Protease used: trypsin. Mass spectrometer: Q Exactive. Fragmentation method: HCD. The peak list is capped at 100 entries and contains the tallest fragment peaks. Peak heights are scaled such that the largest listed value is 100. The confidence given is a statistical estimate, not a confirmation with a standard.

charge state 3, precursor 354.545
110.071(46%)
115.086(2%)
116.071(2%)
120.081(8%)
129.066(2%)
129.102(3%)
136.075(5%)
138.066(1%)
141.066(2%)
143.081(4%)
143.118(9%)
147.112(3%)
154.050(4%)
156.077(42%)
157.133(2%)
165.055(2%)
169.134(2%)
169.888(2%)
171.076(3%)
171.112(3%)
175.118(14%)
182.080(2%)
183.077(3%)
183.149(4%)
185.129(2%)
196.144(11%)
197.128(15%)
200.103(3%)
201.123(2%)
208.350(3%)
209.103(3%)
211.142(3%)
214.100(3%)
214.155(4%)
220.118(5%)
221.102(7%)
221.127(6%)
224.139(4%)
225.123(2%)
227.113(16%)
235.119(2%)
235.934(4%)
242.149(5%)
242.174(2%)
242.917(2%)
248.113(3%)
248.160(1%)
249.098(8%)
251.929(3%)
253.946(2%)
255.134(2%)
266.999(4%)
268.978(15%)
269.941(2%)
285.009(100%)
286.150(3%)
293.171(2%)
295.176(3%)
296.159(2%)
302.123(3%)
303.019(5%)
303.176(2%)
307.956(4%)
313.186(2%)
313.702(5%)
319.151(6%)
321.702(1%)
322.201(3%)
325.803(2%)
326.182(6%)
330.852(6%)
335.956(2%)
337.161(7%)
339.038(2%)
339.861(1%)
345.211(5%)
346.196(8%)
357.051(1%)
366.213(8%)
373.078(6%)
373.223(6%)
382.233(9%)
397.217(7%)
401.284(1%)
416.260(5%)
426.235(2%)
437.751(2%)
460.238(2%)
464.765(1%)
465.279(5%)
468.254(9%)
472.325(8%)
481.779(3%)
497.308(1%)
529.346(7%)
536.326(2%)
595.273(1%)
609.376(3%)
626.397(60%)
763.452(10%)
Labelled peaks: y5 (626.397); Imm-H (110.071); y1 (175.118); y6 (763.452); y6^2 (382.233); a2 (143.118); int. AQH (337.161); y4 (529.346); y3 (416.260); y5^2 (313.702); b2 (171.112); y8^2 (481.779); y2-17 (286.150); y7-17^2 (437.751); y2 (303.176)
Hits: {"VAQHPLLQR": 0.99}
Modifications: none | Formula: C47H80N16O12 | Monoisotopic mass: 1060.6142 Da | Matched intensity: 28% | Bonds covered: 8 of 8 | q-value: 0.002 | Peptide ends: one end was not made by the enzyme | Stretches of unproven order: none